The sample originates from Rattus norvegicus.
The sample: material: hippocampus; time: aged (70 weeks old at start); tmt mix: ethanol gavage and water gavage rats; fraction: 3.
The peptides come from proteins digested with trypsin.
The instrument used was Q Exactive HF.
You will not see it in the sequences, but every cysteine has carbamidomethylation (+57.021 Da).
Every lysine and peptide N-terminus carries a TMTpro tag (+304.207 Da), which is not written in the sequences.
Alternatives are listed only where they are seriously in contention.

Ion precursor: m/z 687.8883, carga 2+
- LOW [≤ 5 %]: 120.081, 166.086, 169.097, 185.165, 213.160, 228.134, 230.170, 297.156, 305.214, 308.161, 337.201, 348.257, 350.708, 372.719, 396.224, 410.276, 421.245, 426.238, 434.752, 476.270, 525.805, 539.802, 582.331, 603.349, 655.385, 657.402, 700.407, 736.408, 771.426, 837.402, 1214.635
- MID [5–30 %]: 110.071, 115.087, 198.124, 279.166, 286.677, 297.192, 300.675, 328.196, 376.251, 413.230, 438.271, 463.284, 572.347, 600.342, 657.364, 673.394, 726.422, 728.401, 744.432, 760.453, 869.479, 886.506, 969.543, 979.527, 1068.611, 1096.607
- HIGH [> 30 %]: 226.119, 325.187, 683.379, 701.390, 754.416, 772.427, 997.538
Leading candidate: ASHTAPQVLF
Estimated confidence: 0.99
Next best: none in contention
Calculated mass: 1373.7628 Da; Error: -0.5 ppm; Share of listed intensity explained: 81%; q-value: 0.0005; Protein: Actin-related protein 2/3 complex subunit 2 (Arpc2, P85970); Cleavage: one end was not made by the enzyme; Residues whose order the peaks leave open: none
Peak annotations:
110.071: H immonium
120.081: F immonium
166.086: y_1+
169.097: int AP
185.165: int VL-CO
198.124: int PQ-CO
213.160: int VL
226.119: int PQ
228.134: int QV
297.156: int APQ
305.214: intact tag
325.187: int PQV
348.257: a_1+
376.251: b_1+
396.224: int APQV
426.238: b_6-H2O++
438.271: int PQVL
463.284: b_2+
539.802: b_8-H2O++
572.347: a_3+
582.331: b_3-H2O+
600.342: b_3+
603.349: y_5+
657.364: y_6-NH3+
673.394: a_4+
683.379: b_4-H2O+
701.390: b_4+
744.432: a_5+
754.416: b_5-H2O+
772.427: b_5+
869.479: b_6+
969.543: a_7+
979.527: b_7-H2O+
997.538: b_7+
1068.611: a_8+
1096.607: b_8+